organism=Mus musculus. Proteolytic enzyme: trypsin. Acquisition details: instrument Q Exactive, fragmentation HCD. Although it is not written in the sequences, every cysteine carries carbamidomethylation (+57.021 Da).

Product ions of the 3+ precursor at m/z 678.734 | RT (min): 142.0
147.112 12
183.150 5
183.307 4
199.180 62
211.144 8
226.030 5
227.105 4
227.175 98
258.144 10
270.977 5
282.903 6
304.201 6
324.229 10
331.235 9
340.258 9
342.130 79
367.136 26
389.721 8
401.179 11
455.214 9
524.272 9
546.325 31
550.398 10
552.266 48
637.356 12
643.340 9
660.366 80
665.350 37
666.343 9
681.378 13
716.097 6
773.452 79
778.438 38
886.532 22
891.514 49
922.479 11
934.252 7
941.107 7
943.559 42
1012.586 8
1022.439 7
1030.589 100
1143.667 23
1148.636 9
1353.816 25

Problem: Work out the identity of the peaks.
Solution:
147.112,y1 +K
331.235,y3 +AL
546.325,y5 +SQ
660.366,y6 +N
773.452,y7 +L
886.532,y8 +L
943.559,y9 +G
1030.589,y10 +S
1143.667,y11 +I
1353.816,y13 +PL
227.175,b2 +LL
340.258,b3 +L
681.378,b6 +PED
778.438,b7 +P
891.514,b8 +L
1148.636,b11 +ISG
643.340,y6-NH3
1012.586,y10-H2O
199.180,a2
183.150,LP-CO internal
211.144,LP internal
227.105,PE internal
258.144,ISG internal
324.229,LLP internal
342.130,PED internal
401.179,NSQA internal
455.214,LPED internal
552.266,PEDPL internal
665.350,PEDPLI internal

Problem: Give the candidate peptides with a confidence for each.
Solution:
* LLLPEDPLISGLLNSQALK	99%

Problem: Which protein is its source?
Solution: Fatty acid synthase (Fasn, P19096), residues 1202 to 1220.

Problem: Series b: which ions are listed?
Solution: b2, b3, b6, b7, b8 and b11.